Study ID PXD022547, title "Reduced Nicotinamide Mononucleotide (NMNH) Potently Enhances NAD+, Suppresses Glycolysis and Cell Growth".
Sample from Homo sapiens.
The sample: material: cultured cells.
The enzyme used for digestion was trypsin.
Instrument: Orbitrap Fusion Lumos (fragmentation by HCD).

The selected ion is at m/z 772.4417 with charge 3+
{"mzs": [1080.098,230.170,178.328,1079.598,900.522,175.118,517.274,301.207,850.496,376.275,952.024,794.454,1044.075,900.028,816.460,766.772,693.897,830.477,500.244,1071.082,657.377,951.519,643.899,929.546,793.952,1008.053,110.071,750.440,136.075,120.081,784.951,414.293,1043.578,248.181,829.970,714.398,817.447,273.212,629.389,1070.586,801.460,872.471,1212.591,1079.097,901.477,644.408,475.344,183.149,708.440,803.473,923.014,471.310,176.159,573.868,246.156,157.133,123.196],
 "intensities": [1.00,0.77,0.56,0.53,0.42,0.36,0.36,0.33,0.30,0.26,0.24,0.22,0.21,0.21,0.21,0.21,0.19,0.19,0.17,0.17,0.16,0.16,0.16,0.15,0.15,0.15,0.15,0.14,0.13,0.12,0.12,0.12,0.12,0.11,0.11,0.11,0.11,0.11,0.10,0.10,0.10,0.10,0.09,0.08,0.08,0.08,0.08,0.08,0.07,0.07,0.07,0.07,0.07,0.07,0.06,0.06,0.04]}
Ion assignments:
175.118 y1
230.170 intact tag
246.156 y2
273.212 a1
301.207 b1
414.293 b2
471.310 b3
500.244 y5-NH3
517.274 y5
643.899 y10 2+
657.377 b5
693.897 b9 2+
714.398 b6
750.440 b10 2+
766.772 prec-NH3 3+
784.951 b11-H2O 2+
793.952 b11 2+
794.454 b11 2+ iso1
801.460 y12 2+
816.460 y8
829.970 y13 2+
830.477 y13 2+ iso1
850.496 b12 2+
900.028 b13 2+
900.522 b13 2+ iso1
923.014 y15 2+
929.546 y9
951.519 y16 2+
952.024 y16 2+ iso1
1008.053 y17 2+
Peptide candidates:
#1 (tmt)-ALGGEGWEK(tmt)LSLVPSSAR [high]
Modifications: a TMT 6/10/11-plex tag on the N-terminus and a TMT 6/10/11-plex tag on K9; Formula: C98[13C]8H173N25[15N]2O30; Theoretical neutral mass: 2314.3051 Da; Intensity explained: 57%; Bonds covered: 13 of 17; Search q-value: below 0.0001; Order not shown by the fragments: G4-E5, W7-E8, P14-S16